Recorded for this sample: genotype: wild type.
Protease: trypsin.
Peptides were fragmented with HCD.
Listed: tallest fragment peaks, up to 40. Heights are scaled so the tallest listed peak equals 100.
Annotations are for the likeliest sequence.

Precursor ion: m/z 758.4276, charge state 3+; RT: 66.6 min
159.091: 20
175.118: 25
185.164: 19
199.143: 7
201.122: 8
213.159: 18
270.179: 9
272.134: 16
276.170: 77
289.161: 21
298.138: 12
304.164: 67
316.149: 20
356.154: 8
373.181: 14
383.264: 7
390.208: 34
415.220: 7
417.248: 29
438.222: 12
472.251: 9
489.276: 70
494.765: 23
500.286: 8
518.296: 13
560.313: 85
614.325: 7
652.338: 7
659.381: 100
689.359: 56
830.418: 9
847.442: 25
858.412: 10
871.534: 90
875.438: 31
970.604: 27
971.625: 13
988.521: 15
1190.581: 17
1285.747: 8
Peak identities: 175.118 [y1 +R], 289.161 [y2 +N], 390.208 [y3 +T], 489.276 [y4 +V], 560.313 [y5 +A], 659.381 [y6 +V], 871.534 [y8 +IV], 970.604 [y9 +V], 1285.747 [y12 +SDL], 304.164 [b2 +[Carbamidomethyl]-VF], 417.248 [b3 +I], 518.296 [b4 +T], 689.359 [b6 +NG], 875.438 [b7 +W], 988.521 [b8 +L], 1190.581 [b10 +SD], 272.134 [y2-NH3], 373.181 [y3-NH3], 472.251 [y4-NH3], 500.286 [b4-H2O], 614.325 [b5-H2O], 858.412 [b7-NH3], 276.170 [a2], 847.442 [a7], 185.164 [internal-LV-CO], 199.143 [internal-VV], 201.122 [internal-LS], 213.159 [internal-LV], 270.179 [internal-VVA], 298.138 [internal-LSD-H2O], 316.149 [internal-LSD], 383.264 [internal-IVVA], 415.220 [internal-SDLV], 159.091 [imm(W)]
Assignment: [Carbamidomethyl]-VFITNGWLSDLVIVVAVTNR - 70% or something else - 30%
Measured neutral mass: 2272.261 Da